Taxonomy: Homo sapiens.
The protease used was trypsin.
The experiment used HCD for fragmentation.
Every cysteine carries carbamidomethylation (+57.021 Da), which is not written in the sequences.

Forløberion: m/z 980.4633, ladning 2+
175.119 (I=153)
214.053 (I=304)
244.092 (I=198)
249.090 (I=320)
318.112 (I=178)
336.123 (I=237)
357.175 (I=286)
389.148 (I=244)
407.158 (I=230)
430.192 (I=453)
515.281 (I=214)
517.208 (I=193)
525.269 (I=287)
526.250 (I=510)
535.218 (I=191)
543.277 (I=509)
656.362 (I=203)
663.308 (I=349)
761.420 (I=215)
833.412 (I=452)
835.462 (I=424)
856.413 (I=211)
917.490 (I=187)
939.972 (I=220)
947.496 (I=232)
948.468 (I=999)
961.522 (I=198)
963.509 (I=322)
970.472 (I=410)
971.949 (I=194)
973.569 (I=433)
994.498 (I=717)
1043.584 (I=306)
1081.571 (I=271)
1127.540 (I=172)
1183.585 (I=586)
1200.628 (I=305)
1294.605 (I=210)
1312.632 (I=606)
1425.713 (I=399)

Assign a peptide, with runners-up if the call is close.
{"TM[Oxidation]SAQIEGGVHGLHSYEK": "secure"}

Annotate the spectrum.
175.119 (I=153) [?]
214.053 (I=304) [?]
244.092 (I=198) [EGG internal]
249.090 (I=320) [b2]
318.112 (I=178) [b3-H2O]
336.123 (I=237) [b3]
357.175 (I=286) [IEGG internal]
389.148 (I=244) [b4-H2O]
407.158 (I=230) [b4]
430.192 (I=453) [?]
515.281 (I=214) [?]
517.208 (I=193) [b5-H2O]
525.269 (I=287) [?]
526.250 (I=510) [y4]
535.218 (I=191) [b5]
543.277 (I=509) [?]
656.362 (I=203) [?]
663.308 (I=349) [y5]
761.420 (I=215) [?]
833.412 (I=452) [y7]
835.462 (I=424) [?]
856.413 (I=211) [y16²⁺]
917.490 (I=187) [?]
939.972 (I=220) [?]
947.496 (I=232) [?]
948.468 (I=999) [p-CH4SO²⁺]
961.522 (I=198) [?]
963.509 (I=322) [?]
970.472 (I=410) [y8]
971.949 (I=194) [p-NH3²⁺]
973.569 (I=433) [?]
994.498 (I=717) [?]
1043.584 (I=306) [?]
1081.571 (I=271) [?]
1127.540 (I=172) [?]
1183.585 (I=586) [y11]
1200.628 (I=305) [?]
1294.605 (I=210) [y12-H2O]
1312.632 (I=606) [y12]
1425.713 (I=399) [y13]

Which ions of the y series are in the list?
y4, y5, y7, y8, y11, y12, y13 and y16.

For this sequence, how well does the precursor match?
Expected m/z 980.4651; deviation -1.8 ppm.

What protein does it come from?
Inosine-5'-monophosphate dehydrogenase 1 (IMPDH1, P20839), residues 494 to 511.

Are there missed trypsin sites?
None.